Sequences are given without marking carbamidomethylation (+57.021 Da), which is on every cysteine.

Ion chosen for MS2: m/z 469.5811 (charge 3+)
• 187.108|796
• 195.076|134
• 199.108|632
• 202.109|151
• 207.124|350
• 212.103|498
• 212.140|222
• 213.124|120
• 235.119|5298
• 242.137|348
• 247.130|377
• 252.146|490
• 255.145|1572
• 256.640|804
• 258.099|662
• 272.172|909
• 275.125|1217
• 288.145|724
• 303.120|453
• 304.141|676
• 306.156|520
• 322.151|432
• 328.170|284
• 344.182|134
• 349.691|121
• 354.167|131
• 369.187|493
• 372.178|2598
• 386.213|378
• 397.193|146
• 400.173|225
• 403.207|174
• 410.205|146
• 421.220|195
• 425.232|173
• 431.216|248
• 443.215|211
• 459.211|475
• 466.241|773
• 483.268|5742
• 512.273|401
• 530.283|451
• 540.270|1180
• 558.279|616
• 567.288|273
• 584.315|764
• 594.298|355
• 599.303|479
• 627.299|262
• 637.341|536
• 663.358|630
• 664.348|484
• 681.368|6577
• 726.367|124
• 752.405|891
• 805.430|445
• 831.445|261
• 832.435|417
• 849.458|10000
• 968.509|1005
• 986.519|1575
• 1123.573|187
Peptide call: VSPHHPAPTPNPR
Estimated probability: 0.99
Monoisotopic mass: 1405.7215 Da
Share of listed intensity explained: 88%
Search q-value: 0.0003
Protein: Runt-related transcription factor 1 (RUNX1, Q01196)
Location: 211-223
Taxon: Homo sapiens
Observed mass: 1405.721 Da
Order not fixed by the main ion series: V1-S2, P12-R13
Peak assignments: 849.458 y8; 681.368 y6; 483.268 y4; 235.119 PH internal; 372.178 PHH internal; 986.519 y9; 255.145 y2-NH3; 275.125 HH internal; 540.270 b5-H2O; 968.509 y9-H2O; 272.172 y2; 752.405 y7; 187.108 b2; 466.241 y4-NH3; 584.315 y5; 304.141 SPH-H2O internal; 199.108 PT internal; 663.358 y6-H2O; 558.279 b5; 306.156 HPA internal; 212.103 PN internal; 369.187 y3-NH3; 664.348 y6-NH3; 459.211 SPHH internal; 530.283 a5; 322.151 SPH internal; 832.435 y8-NH3; 386.213 y3; 247.130 HH-CO internal; 207.124 PH-CO internal; 242.137 y4^2+; 328.170 b6^2+; 567.288 y5-NH3; 831.445 y8-H2O; 443.215 HHPA internal; 421.220 b4; 1123.573 y10; 403.207 b4-H2O; 425.232 y8^2+; 202.109 b4-H2O^2+; 410.205 PTPN internal; 726.367 b7

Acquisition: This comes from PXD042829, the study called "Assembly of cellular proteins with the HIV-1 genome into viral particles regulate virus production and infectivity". Sample source (organism): Homo sapiens. Sample details: strain: Jurkat Flp-In T-REx; material: GFP-trap immunoprecipitate from cell lysate. Proteins were subjected to digestion with trypsin. The instrument in this experiment was Q Exactive. Note that fragments of known charge are reported as if singly charged.